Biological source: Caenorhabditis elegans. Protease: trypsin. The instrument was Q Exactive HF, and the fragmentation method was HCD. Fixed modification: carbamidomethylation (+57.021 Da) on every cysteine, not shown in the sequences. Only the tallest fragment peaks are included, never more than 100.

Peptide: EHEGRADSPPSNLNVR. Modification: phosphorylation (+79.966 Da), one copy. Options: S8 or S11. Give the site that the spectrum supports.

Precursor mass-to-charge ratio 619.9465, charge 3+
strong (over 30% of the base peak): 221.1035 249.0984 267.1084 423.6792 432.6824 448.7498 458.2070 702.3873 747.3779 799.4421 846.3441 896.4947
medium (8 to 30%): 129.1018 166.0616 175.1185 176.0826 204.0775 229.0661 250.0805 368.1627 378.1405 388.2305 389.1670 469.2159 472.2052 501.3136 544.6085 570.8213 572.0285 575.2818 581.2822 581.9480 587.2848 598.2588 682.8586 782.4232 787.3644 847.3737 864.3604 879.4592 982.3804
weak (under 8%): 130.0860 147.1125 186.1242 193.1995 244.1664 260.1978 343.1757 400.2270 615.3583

The site is S8, and the peptide is written EHEGRADS(+79.97)PPSNLNVR. S8 fits y8^2 at 448.7498, y7 at 799.4421 and y8 at 896.4947; the alternative, S11, fails to.

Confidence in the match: confident, 99%
Fragment annotation: 799.4421 y7 | 249.0984 b2-H2O | 896.4947 y8 | 747.3779 y14-H3PO4^2 | 267.1084 b2 | 448.7498 y8^2 | 702.3873 y6 | 432.6824 b8-H3PO4^2 | 175.1185 y1 | 682.8586 y13-H3PO4^2 | 864.3604 b8-H3PO4 | 378.1405 b3-H2O | 787.3644 y14-H2O^2 | 389.1670 b7-H2O^2 | 587.2848 parent-H3PO4^3 | 501.3136 y4 | 388.2305 y3 | 879.4592 y8-NH3 | 400.2270 y7^2 | 615.3583 y5